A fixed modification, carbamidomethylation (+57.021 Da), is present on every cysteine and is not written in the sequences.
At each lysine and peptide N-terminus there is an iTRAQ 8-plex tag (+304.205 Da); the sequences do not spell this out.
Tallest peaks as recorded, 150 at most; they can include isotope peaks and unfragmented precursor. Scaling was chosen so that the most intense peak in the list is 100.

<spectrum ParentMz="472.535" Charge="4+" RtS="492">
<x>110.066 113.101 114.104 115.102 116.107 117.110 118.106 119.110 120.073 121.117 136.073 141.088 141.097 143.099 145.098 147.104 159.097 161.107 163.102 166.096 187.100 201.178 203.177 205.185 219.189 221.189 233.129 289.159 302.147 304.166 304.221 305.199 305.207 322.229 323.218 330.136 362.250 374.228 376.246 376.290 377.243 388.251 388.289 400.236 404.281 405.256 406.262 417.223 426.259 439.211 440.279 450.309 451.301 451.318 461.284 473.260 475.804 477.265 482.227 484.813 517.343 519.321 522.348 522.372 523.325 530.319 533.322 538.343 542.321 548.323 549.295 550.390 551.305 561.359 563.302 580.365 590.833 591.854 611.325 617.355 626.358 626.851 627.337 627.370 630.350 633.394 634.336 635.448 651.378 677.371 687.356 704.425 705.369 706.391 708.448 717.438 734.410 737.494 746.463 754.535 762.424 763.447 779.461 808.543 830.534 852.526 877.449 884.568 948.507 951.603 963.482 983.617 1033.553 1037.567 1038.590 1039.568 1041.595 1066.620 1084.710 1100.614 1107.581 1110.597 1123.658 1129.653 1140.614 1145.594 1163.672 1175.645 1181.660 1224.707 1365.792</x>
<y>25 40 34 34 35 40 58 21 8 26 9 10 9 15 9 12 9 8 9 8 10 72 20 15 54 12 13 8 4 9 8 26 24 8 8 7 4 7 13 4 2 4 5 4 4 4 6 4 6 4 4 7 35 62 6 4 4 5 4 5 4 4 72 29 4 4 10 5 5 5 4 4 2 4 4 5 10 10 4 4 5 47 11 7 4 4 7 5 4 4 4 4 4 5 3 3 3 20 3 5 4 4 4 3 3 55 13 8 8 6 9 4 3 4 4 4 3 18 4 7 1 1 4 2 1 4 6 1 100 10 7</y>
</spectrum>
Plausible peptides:
1. KDVDDAIAK (0.99)
Mods: only the fixed ones; Chemical formula: C62[13C]21H143N20[15N]3O25; Theoretical neutral mass: 1886.1241 Da; Matched intensity: 40%; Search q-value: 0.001; Order not shown by the fragments: K1-D2
Fragment ions:
  451.318 y1
  522.348 y2
  635.448 y3
  852.526 b2
  951.603 b3
  1066.620 b4
  1181.660 b5
  626.851 b6++
  1365.792 b7
  1163.672 b5-H2O
  114.104 reporter ion
  115.102 reporter ion
  116.107 reporter ion
  117.110 reporter ion
  118.106 reporter ion
  119.110 reporter ion
  121.117 reporter ion

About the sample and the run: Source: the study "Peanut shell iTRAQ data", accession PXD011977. Material from Arachis hypogaea was analysed. Sample conditions: run type: fraction series; material: shell; extract: high-pH reversed-phase peptide fraction; itraq channels: mixed treatment conditions. The peptides come from proteins digested with trypsin. Measurements were performed with TripleTOF 5600 as the instrument.